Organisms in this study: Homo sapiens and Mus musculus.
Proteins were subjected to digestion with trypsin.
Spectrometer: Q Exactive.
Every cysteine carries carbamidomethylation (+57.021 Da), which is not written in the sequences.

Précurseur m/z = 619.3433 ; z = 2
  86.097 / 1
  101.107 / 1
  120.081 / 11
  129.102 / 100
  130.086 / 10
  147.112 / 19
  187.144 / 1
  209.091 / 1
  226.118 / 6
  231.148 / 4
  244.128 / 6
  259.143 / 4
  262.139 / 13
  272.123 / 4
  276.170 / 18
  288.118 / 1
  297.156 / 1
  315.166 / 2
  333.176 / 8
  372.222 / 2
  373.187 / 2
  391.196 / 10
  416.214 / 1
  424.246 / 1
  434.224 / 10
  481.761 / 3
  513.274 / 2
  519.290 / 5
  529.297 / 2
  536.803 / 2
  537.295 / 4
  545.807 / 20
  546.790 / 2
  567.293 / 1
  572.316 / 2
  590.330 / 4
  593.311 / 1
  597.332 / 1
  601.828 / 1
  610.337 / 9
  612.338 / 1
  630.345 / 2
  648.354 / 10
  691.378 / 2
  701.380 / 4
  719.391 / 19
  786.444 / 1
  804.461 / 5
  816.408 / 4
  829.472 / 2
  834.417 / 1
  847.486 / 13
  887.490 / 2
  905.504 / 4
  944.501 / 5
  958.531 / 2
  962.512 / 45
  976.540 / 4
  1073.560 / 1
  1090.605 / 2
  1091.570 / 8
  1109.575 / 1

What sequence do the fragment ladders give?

Precursor m/z 619.3433 at 2+ works out to 1236.672 Da neutral mass.

Reading from the C-terminal end, the y series starts at water plus a proton (19.018):
y1 147.112: +128.094 = K
y2 262.139: +115.027 = D
y3 333.176: +71.037 = A
y4 434.224: +101.048 = T
y6 648.354: +214.130 = a gap, perhaps L/I + T
y7 719.391: +71.037 = A
y8 847.486: +128.095 = K
y9 962.512: +115.026 = D
y10 1090.605: +128.093 = K
Subtracting the last y ion from MH+: 147.07 = F

b series, read from the N-terminus, starting from a proton (1.007):
b2 276.170: +275.163 = a gap, perhaps F + K
b3 391.196: +115.026 = D
b4 519.290: +128.094 = K
b5 590.330: +71.040 = A
b6 691.378: +101.048 = T
b7 804.461: +113.083 = L/I
b8 905.504: +101.043 = T
b9 976.540: +71.036 = A
b10 1091.570: +115.030 = D
Subtracting water and the last b ion from MH+: 128.10 = K

The sequence assigned to this spectrum is FKDKATLTADK, and its computed mass is 1236.671 Da. The ladders do not distinguish L from I.

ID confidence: almost certain
Fragment annotation:
86.097	Imm-L/I
101.107	Imm-K
120.081	Imm-F
129.102	y1-H2O
130.086	y1-NH3
147.112	y1
244.128	y2-H2O
259.143	b2-NH3
262.139	y2
276.170	b2
288.118	int. TAD
315.166	y3-H2O
333.176	y3
372.222	int. KDK
373.187	b3-H2O
391.196	b3
416.214	y4-H2O
424.246	y8++
434.224	y4
481.761	y9++
519.290	b4
529.297	y5-H2O
536.803	y10-H2O++
545.807	y10++
572.316	b5-H2O
590.330	b5
610.337	precursor-H2O++
630.345	y6-H2O
648.354	y6
691.378	b6
701.380	y7-H2O
719.391	y7
786.444	b7-H2O
804.461	b7
829.472	y8-H2O
847.486	y8
887.490	b8-H2O
905.504	b8
944.501	y9-H2O
958.531	b9-H2O
962.512	y9
976.540	b9
1073.560	b10-H2O
1090.605	y10
1091.570	b10